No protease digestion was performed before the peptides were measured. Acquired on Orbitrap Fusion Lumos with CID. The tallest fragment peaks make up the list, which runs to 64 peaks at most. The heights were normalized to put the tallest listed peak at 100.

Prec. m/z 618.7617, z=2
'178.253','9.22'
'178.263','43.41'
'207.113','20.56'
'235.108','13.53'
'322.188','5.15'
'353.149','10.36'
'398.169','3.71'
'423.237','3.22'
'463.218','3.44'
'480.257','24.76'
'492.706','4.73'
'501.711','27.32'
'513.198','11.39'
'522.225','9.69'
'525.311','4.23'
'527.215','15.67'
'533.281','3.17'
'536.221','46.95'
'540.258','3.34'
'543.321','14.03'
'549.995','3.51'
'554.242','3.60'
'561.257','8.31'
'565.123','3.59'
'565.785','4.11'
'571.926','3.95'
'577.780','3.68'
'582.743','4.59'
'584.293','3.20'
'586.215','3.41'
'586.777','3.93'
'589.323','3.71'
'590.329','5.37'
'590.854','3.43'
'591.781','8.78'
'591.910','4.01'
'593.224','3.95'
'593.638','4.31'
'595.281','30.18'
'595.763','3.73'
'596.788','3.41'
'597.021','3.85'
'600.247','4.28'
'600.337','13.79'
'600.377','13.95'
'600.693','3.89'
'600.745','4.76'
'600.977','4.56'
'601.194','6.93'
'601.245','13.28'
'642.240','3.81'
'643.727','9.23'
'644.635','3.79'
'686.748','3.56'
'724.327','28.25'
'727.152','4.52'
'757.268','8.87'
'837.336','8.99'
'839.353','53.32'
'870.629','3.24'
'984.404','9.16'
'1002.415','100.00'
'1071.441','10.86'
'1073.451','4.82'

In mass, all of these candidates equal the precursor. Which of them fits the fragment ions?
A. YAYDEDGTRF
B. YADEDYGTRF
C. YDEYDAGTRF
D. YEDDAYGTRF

Answer: A

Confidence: 99%
Peak identities: 207.113 is a2, 235.108 is b2, 322.188 is y2, 398.169 is b3, 423.237 is y3, 480.257 is y4, 492.706 is y8-H2O++, 501.711 is y8++, 513.198 is b4, 527.215 is b9-H2O++, 536.221 is b9++, 595.281 is y5, 642.240 is b5, 724.327 is y6, 757.268 is b6, 839.353 is y7, 984.404 is y8-H2O, 1002.415 is y8, 1071.441 is b9, 1073.451 is y9